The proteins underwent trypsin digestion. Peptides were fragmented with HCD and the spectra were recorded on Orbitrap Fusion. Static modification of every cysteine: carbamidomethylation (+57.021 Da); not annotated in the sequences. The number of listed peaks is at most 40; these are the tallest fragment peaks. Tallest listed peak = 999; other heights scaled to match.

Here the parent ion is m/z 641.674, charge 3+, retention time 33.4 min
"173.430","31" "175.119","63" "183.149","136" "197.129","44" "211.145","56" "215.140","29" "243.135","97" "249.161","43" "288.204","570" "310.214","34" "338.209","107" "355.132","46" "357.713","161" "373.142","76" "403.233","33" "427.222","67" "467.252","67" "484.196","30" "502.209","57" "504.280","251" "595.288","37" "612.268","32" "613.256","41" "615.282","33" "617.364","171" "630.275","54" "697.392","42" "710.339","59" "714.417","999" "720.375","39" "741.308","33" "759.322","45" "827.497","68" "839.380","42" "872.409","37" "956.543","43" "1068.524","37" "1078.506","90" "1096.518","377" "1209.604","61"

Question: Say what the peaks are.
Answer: 714.417 y6, 288.204 y2, 1096.518 b9, 504.280 y4, 617.364 y5, 357.713 y6++, 183.149 int LP-CO, 338.209 b3, 243.135 int LE, 1078.506 b9-H2O, 827.497 y7, 427.222 int PITD, 467.252 b4, 175.119 y1, 1209.604 b10, 710.339 b6, 211.145 int LP, 197.129 a2, 956.543 y8, 697.392 y6-NH3, 839.380 b7, 720.375 y12-NH3++, 1068.524 a9, 310.214 a3, 403.233 y3, 215.140 int IT

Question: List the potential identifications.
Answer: (-17.03)-QLLEQDEKELPITDLR
Conf.: almost certain, 99%

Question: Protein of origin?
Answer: UDP-N-acetylglucosamine 4,6-dehydratase (pseB, D5RFG3), residues 188 to 203.

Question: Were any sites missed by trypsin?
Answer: 1: after K8.

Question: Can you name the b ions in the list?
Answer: b3, b4, b6, b7, b9 and b10.